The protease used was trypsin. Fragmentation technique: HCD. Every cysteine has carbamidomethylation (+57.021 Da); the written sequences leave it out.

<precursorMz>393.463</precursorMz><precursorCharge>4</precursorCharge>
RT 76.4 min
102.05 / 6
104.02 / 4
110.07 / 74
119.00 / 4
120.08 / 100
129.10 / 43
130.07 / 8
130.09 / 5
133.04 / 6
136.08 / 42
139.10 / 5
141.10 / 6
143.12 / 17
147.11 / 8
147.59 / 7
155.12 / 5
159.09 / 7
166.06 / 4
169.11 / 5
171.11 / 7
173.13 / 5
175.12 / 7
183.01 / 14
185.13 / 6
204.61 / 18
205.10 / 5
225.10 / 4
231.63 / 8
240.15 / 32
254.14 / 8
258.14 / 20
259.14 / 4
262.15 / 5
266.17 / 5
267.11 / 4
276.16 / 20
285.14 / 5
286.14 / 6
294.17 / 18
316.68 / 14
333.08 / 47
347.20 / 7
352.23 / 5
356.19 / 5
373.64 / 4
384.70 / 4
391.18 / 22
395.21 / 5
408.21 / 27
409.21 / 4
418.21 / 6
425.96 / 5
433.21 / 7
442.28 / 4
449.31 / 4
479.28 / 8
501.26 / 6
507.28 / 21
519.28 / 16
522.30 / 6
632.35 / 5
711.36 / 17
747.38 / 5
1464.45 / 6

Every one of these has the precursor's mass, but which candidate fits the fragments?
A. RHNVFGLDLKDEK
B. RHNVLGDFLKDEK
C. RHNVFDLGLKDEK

A, which is RHNVFGLDLKDEK. For the b and y ions, the match counts are 14 for A, 12 for B and 12 for C.

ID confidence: 0.99
Marked peaks:
mz,ion
120.08,imm. F
110.07,imm. H
129.10,y1-H2O
408.21,b3
391.18,y3
507.28,b4
258.14,y2-H2O
276.16,y2
204.61,b3++
294.17,b2
143.12,int(GL-CO)
711.36,b6
519.28,y4
316.68,y5++
479.28,a4
254.14,b4++
147.11,y1
171.11,int(GL)
433.21,int(FGLD)
147.59,b2++
286.14,int(GLD)
102.05,imm. E
501.26,y4-H2O
632.35,y5
130.09,y1-NH3
205.10,int(FG)
266.17,a2
356.19,b6++